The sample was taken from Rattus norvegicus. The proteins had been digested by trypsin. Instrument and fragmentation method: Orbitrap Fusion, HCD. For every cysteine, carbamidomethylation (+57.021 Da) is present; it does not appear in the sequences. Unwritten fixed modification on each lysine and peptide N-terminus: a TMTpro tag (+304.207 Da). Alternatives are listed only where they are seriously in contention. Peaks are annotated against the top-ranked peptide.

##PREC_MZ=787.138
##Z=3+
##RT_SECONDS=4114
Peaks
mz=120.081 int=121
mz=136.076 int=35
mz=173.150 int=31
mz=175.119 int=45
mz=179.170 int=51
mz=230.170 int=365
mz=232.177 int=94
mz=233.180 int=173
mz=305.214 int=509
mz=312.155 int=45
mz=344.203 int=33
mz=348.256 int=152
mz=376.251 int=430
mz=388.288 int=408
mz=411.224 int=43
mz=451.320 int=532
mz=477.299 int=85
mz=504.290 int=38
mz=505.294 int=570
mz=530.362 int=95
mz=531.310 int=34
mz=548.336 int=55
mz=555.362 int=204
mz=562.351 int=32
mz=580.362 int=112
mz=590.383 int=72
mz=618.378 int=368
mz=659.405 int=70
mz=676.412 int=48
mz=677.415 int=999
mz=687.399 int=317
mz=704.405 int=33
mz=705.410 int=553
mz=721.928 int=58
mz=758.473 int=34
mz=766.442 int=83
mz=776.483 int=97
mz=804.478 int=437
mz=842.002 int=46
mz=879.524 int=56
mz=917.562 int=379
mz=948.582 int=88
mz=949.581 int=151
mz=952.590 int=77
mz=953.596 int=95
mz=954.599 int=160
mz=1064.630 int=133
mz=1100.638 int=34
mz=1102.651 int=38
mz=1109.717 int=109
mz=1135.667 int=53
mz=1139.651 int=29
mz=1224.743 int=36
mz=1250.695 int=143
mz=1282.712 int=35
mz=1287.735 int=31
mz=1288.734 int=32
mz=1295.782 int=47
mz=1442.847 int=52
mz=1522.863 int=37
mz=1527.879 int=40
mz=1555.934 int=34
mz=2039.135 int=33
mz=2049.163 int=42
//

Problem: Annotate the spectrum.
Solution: 120.081 = imm F | 305.214 = whole tag | 348.256 = a1 | 376.251 = b1 | 451.320 = y1 | 477.299 = a2 | 505.294 = b2 | 530.362 = int. KP | 548.336 = int. DK | 555.362 = y4^2 | 562.351 = y2-H2O | 580.362 = y2 | 590.383 = a3 | 618.378 = b3 | 659.405 = y3-H2O | 677.415 = y3 | 687.399 = b4-H2O | 705.410 = b4 | 721.928 = y7^2 | 766.442 = int. FADK | 776.483 = a5 | 804.478 = b5 | 842.002 = b10^2 | 917.562 = b6 | 1064.630 = b7 | 1109.717 = y4 | 1135.667 = b8 | 1224.743 = y5 | 1250.695 = b9 | 1295.782 = y6 | 1442.847 = y7 | 1555.934 = y8

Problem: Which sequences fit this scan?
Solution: AELSVIFADKPEK [99%]

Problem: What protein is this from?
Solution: Long-chain-fatty-acid--CoA ligase 1 (Acsl1, P18163), residues 194 to 206.

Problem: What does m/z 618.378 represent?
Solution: mz=618.378; ion=b3; description=the first 3 residues (AEL), charge 1+

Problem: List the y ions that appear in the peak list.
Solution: y1, y2, y3, y4, y5, y6, y7 and y8.